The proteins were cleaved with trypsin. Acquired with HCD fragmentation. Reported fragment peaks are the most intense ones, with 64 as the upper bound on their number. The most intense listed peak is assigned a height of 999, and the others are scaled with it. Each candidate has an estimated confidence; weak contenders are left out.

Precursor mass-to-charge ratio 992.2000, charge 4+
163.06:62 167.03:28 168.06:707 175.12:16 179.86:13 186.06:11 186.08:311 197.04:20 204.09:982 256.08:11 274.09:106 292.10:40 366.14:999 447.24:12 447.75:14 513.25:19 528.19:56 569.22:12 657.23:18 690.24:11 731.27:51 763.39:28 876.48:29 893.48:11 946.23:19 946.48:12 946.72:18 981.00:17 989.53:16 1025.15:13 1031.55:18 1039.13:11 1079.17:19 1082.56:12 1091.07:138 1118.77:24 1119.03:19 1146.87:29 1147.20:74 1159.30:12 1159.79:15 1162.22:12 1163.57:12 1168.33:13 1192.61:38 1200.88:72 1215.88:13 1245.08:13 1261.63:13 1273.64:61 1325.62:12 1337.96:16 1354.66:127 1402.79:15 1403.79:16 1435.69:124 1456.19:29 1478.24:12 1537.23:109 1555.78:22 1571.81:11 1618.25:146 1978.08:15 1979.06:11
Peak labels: y1 at 175.12 | y4 at 513.25 | y6 at 763.39 | y7 at 876.48 | y12 at 1402.79 | ox HexNAc-2H2O at 168.06 | ox HexNAc-H2O at 186.08 | ox HexNAc at 204.09 | ox HexHexNAc at 366.14 | ox Hex2HexNAc at 528.19 | Y0^2 at 989.53 | Y1^2 at 1091.07 | Y2^2 at 1192.61 | Y3^2 at 1273.64 | Y4^2 at 1354.66 | Y5^2 at 1435.69 | y12 M+1 at 1403.79
Putative peptide: NSFNISNLLVLHLSHNR, glycosylated (about 1988 Da of glycan, composition uncertain)
P(correct): 0.90
Alternative assignments: none
Neutral mass: 3964.771 Da